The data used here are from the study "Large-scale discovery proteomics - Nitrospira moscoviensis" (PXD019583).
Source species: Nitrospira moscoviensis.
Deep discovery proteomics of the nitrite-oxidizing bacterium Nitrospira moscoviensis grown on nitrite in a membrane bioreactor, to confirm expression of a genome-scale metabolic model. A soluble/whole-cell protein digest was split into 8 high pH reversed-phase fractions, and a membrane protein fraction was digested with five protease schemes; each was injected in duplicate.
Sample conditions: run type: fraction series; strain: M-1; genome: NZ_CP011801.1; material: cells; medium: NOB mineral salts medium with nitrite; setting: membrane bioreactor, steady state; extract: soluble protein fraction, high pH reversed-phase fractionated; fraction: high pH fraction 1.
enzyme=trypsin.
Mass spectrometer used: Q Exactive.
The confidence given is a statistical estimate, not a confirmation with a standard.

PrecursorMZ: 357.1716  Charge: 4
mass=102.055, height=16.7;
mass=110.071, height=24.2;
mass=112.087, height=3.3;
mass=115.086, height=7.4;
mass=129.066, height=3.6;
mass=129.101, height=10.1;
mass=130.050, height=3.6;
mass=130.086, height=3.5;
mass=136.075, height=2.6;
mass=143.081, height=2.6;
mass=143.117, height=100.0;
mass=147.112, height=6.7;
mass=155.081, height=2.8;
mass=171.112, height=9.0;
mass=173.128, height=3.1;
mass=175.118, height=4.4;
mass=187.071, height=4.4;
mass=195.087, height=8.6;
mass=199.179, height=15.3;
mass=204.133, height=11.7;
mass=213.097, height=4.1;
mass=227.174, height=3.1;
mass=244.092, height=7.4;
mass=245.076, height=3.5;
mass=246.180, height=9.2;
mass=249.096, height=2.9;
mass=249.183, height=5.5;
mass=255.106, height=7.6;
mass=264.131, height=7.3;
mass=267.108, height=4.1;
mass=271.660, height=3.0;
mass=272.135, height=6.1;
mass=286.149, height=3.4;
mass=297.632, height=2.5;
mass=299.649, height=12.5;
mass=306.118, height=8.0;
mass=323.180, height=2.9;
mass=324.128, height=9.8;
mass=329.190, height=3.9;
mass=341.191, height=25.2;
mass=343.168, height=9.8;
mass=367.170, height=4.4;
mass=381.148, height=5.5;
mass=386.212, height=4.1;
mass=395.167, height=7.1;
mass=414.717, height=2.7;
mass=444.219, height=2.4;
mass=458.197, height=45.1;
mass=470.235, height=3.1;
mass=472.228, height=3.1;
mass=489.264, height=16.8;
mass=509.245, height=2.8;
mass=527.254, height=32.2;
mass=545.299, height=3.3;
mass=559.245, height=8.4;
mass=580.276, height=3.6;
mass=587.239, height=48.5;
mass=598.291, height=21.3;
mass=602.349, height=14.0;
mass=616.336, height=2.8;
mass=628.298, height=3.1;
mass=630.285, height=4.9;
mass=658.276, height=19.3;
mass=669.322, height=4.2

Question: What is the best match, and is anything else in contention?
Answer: GLDRADEAAGEHGK
How sure: 99%

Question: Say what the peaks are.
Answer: y1 at 147.112; y2 at 204.133; y3 at 341.191; y4 at 470.235; y5 at 527.254; y5++ at 264.131; y6 at 598.291; y6++ at 299.649; y7 at 669.322; b2 at 171.112; b6 at 628.298; y1-H2O at 129.101; y1-NH3 at 130.086; y3-H2O at 323.180; y5-H2O at 509.245; y6-H2O at 580.276; a2 at 143.117; internal AA-CO at 115.086; internal AG at 129.066; internal AA at 143.081; internal AD at 187.071; internal HG at 195.087; internal DE at 245.076; internal EH-H2O at 249.096; internal EH at 267.108; internal DR at 272.135; internal GEH-H2O at 306.118; internal GEH at 324.128; internal DRA at 343.168; internal GEHG at 381.148; internal AGEH at 395.167; internal DRAD at 458.197; imm E at 102.055; imm H at 110.071; imm R-NH3 at 112.087

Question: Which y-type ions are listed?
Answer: y1, y2, y3, y4, y5, y6 and y7.